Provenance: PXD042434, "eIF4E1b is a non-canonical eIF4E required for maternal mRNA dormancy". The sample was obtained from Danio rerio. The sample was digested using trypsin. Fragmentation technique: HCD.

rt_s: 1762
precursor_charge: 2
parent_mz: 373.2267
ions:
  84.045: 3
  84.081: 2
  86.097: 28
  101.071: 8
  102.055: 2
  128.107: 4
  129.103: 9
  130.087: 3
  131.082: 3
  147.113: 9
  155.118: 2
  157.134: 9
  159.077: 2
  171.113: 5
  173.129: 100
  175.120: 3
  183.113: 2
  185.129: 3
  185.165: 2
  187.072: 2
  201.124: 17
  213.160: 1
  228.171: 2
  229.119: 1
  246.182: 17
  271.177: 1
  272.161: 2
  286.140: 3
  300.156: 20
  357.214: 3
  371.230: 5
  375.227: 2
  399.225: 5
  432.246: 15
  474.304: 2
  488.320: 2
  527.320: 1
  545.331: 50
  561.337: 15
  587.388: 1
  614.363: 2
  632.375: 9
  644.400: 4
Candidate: TVLGEVK (prob. 99%)
PTMs: none | Chemical formula: C33H60N8O11 | Error: +0.9 ppm | Matched intensity: 83% | Protein: Elongation factor 1-gamma (eef1g, Q6PE25) | Location: 202-208 | Organism: Danio rerio | Observed mass: 744.439 Da | Order not shown by the fragments: none
Peak labels:
84.045 → immonium E-H2O
84.081 → immonium K-NH3
86.097 → immonium L/I
102.055 → immonium E
129.103 → y1-H2O
130.087 → y1-NH3
147.113 → y1
159.077 → int(GE-CO)
171.113 → int(LG)
173.129 → a2
183.113 → b2-H2O
185.165 → int(VL-CO)
187.072 → int(GE)
201.124 → b2
213.160 → int(VL)
228.171 → y2-H2O
229.119 → int(EV)
246.182 → y2
286.140 → int(GEV)
300.156 → int(LGE)
357.214 → y3-H2O
371.230 → b4
375.227 → y3
399.225 → int(VLGE)
432.246 → y4
527.320 → y5-H2O
545.331 → y5
644.400 → y6